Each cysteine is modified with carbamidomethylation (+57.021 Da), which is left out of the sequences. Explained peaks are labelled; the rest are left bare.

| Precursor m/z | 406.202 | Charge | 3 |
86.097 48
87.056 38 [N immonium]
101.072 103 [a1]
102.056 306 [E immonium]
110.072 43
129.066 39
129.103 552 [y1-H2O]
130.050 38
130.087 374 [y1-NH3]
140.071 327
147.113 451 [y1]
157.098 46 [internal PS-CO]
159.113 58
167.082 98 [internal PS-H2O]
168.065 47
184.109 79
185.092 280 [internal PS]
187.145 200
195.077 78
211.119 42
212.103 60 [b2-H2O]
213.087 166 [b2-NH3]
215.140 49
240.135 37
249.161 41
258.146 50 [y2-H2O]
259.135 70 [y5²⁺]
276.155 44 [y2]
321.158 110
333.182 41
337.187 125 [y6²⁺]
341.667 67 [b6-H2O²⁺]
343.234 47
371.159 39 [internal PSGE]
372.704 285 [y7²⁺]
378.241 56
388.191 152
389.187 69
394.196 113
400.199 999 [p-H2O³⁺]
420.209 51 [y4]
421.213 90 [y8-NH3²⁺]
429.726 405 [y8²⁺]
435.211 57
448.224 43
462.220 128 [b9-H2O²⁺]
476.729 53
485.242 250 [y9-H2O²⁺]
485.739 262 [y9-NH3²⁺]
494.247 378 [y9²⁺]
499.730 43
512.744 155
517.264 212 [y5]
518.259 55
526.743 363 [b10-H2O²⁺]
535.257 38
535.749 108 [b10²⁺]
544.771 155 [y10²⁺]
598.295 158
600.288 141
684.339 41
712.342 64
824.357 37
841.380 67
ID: QTENARPSGEK, probability 99%
Chemical formula: C48H81N17O20
Monoisotopic mass: 1215.5844 Da
Matched intensity: 71%
From protein: LIM domain and actin-binding protein 1 (Lima1, Q9ERG0)
Position in protein: 634-644
Species: Mus musculus
Measured neutral mass: 1215.584 Da

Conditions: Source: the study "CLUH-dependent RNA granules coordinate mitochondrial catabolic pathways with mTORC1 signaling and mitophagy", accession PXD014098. The sample derives from Mus musculus. Proteins were digested with trypsin. MS instrument: Q Exactive | fragmentation: HCD.